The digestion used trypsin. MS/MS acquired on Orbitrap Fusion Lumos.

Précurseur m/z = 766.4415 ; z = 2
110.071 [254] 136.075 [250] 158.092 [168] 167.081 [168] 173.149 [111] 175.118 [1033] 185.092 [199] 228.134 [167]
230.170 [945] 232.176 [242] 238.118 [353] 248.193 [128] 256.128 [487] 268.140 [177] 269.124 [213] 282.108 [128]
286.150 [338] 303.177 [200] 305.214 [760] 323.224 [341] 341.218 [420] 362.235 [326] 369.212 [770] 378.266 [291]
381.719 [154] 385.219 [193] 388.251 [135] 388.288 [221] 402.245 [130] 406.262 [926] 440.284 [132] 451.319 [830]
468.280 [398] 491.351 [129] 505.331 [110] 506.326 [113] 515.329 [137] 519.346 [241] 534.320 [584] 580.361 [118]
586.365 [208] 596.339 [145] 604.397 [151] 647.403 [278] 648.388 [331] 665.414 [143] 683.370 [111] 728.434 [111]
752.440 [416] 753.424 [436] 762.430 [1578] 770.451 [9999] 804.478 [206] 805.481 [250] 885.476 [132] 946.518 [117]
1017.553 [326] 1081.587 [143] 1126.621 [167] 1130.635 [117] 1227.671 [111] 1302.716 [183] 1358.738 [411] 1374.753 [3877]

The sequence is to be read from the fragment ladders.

The precursor has m/z 766.4415 and charge 2+, which gives a neutral mass of 1530.868 Da.

y fragments, read from the C-terminus, starting with one water and one proton (19.018):
y1 175.118: +156.100 = R
y2 303.177: +128.059 = Q
y3 402.245: +99.068 = V
y4 515.329: +113.084 = L/I
y5 586.365: +71.036 = A
y7 770.451: +184.086 = a gap (could be P + S, in either order)
y8 885.476: +115.025 = D
y10 1126.621: +241.145 = a gap (could be L/I + Q, in either order)
From the last y ion up to MH+: 405.25 = T with the terminal +304.21

Starting from a proton (1.007), the b series reads from the N-terminus:
b1 406.262: +405.255 = T with the terminal +304.21
b2 534.320: +128.058 = Q
b3 647.403: +113.083 = L/I
b4 762.430: +115.027 = D
b6 946.518: +184.088 = a gap (could be P + S, in either order)
b7 1017.553: +71.035 = A
b8 1130.635: +113.082 = L/I
End of the b ladder to MH+ - H2O: 383.23 = residues not identified by this step

Putting the steps together: [+304.2071]-TQLD[184.088 Da]ALVQR. This is not a full sequence. L = Leu or Ile.

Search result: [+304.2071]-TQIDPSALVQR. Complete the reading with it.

Gap 184.088 -> PS (184.085)
Total: 1530.869 Da calculated, 1530.868 Da from the precursor.

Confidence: almost certain, 99%
Labelled peaks: 158.09 y1-NH3, 167.08 int(PS-H2O), 175.12 y1, 185.09 int(PS), 228.13 int(VQ), 238.12 int(PSA-H2O), 256.13 int(PSA), 286.15 y2-NH3, 303.18 y2, 305.21 cleaved tag, 341.22 int(LVQ), 369.21 int(PSAL), 378.27 a1, 385.22 y3-NH3, 402.25 y3, 406.26 b1, 468.28 int(PSALV), 506.33 a2, 515.33 y4, 534.32 b2, 586.37 y5, 596.34 int(PSALVQ), 647.40 b3, 752.44 y7-H2O, 753.42 y7-NH3, 762.43 b4, 770.45 y7, 885.48 y8, 946.52 b6, 1017.55 b7, 1126.62 y10, 1130.64 b8